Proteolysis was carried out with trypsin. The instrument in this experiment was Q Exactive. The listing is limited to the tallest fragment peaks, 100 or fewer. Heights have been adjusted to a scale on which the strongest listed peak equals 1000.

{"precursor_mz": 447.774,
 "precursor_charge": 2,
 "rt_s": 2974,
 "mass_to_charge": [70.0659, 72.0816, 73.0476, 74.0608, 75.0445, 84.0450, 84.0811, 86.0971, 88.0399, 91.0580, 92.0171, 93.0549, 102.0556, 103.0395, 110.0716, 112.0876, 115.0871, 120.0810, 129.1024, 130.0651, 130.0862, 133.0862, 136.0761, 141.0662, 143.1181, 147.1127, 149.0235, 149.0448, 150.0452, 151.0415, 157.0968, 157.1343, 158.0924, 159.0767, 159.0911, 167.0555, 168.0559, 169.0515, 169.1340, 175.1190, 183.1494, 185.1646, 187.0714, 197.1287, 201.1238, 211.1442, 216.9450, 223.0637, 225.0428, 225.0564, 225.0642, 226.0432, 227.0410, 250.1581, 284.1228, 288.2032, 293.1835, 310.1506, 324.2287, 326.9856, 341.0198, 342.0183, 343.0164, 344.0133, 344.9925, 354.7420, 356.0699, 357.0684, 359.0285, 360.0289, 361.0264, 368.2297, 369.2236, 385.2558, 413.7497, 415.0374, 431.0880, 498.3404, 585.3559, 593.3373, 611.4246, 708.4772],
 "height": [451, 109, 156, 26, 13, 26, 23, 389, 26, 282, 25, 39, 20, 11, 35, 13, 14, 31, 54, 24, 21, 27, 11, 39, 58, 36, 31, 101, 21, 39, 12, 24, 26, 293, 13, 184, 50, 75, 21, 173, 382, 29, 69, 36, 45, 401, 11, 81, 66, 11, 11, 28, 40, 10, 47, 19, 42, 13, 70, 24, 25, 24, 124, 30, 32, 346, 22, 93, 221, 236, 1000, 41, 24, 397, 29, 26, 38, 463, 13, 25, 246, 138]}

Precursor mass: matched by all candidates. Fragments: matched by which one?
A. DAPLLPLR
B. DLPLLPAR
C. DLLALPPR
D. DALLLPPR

A fits best.

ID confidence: very strong, 99%
Ion assignments:
y1: 175.12
y2: 288.20
y3: 385.26
y4: 498.34
y5: 611.42
y6: 708.48
y6(2+): 354.74
b2: 187.07
b3: 284.12
y1-NH3: 158.09
y3-NH3: 368.23
a1: 88.04
a2: 159.08
int. PLL: 324.23
Imm-P: 70.07
Imm-L/I: 86.10
Imm-R-NH3: 112.09